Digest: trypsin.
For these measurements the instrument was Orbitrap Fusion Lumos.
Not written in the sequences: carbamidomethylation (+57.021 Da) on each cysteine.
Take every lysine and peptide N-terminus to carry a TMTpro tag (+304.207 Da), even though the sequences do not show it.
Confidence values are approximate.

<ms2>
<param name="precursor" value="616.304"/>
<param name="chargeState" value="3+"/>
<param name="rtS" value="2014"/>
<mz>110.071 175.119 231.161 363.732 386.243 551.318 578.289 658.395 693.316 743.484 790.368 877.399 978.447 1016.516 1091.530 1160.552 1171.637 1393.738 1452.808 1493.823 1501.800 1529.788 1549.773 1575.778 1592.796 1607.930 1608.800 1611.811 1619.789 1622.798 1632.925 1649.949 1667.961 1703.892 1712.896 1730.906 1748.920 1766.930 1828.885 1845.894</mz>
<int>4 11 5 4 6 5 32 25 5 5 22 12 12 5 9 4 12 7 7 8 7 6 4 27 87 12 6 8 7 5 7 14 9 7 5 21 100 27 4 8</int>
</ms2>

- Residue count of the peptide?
  13 residues in total.

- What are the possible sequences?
  RQS[Phospho]LTSPDSQSTR [99%]

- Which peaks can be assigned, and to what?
  175.119: y1
231.161: b1++
386.243: b4-H3PO4++
578.289: y5
658.395: b3-H3PO4
693.316: y6
790.368: y7
877.399: y8
978.447: y9
1091.530: y10
1160.552: y11-H3PO4
1171.637: b8-H3PO4